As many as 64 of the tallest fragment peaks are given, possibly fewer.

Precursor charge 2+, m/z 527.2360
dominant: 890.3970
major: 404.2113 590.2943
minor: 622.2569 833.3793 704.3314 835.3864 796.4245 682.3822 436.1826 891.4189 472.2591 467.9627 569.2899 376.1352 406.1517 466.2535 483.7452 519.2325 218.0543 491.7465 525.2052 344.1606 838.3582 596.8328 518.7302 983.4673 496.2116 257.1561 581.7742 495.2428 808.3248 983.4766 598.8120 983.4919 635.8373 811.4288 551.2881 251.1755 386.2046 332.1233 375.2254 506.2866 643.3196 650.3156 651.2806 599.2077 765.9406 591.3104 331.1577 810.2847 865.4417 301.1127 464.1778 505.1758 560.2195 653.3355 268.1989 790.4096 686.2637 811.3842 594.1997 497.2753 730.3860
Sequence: YGENWEQK
How sure: 99%
Modified residues: none
Elemental formula: C47H64N12O16
Mass error: +1.1 ppm
Share of listed intensity explained: 38%
Backbone bonds with an ion: 5 of 7
Order taken from the database: E6-K8
Fragment matches: 301.11 (internal GEN), 332.12 (b3-H2O), 344.16 (y5-NH3(2+)), 386.20 (y3-H2O), 404.21 (y3), 436.18 (a4), 464.18 (b4), 518.73 (parent-NH3(2+)), 519.23 (parent-NH3(2+)+i), 590.29 (y4), 704.33 (y5), 833.38 (y6), 890.40 (y7)

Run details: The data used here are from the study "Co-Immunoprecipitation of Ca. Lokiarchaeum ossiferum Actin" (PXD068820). Origin (species): Candidatus Lokiarchaeum ossiferum. Sample details: material: formaldehyde-crosslinked cell lysate; treatment: anti-Lokiactin antibody pull-down; extract: immunoprecipitation, on-bead digest. Protease for the digest: trypsin. Instrument | timsTOF HT.